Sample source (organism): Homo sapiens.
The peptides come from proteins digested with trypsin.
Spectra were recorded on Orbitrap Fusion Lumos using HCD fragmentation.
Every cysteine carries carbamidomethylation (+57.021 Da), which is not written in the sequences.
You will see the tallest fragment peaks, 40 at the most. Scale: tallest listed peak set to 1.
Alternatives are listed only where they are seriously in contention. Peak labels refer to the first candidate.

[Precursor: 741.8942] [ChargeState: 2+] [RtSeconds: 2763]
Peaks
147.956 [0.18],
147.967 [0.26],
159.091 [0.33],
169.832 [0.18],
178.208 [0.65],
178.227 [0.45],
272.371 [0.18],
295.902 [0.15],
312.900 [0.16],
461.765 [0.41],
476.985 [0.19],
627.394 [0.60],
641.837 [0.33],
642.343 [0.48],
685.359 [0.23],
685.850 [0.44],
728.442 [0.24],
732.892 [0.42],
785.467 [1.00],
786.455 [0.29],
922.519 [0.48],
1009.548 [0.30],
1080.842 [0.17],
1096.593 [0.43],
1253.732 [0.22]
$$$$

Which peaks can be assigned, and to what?
627.394 = y4 | 728.442 = y5 +T | 785.467 = y6 +G | 922.519 = y7 +H | 461.765 = y7²⁺ | 1009.548 = y8 +S | 1096.593 = y9 +S | 641.837 = y10²⁺ +W | 685.359 = y11²⁺ +S | 732.892 = p-H2O²⁺ | 159.091 = imm. W | 642.343 = y10²⁺ M+1

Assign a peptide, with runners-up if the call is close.
LSWSSHGTPLK[+114.0429]R [99%]

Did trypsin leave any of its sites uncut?
No, none.

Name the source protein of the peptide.
Ubiquitin carboxyl-terminal hydrolase 30 (USP30, Q70CQ3), residues 328 to 339.

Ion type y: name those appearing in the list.
y4, y5, y6, y7, y8, y9, y10 and y11.